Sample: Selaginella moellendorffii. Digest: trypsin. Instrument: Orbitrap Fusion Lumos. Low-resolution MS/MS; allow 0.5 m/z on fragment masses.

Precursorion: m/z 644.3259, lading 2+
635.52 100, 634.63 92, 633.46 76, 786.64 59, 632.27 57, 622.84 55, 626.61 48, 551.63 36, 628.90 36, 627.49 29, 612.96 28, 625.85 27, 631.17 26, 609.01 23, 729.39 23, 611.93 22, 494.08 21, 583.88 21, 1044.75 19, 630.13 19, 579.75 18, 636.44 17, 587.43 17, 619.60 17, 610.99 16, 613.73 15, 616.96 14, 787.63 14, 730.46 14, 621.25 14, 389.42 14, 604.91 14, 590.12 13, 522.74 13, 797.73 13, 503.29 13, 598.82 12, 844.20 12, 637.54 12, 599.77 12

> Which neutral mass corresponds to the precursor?
1286.637 Da, the result of (m/z minus 1.00728) times 2.

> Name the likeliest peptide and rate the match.
ADDSIGPEVEKK (near certain)

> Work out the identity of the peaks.
503.29 y4, 632.27 y5, 729.39 y6, 786.64 y7, 494.08 y9 2+, 551.63 y10 2+, 609.01 y11 2+, 635.52 parent-H2O 2+, 787.63 y7 isotope

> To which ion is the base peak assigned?
m/z 635.52 is due to parent-H2O 2+, that is, the whole peptide after loss of water.

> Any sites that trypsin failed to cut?
The count is 1, after K11.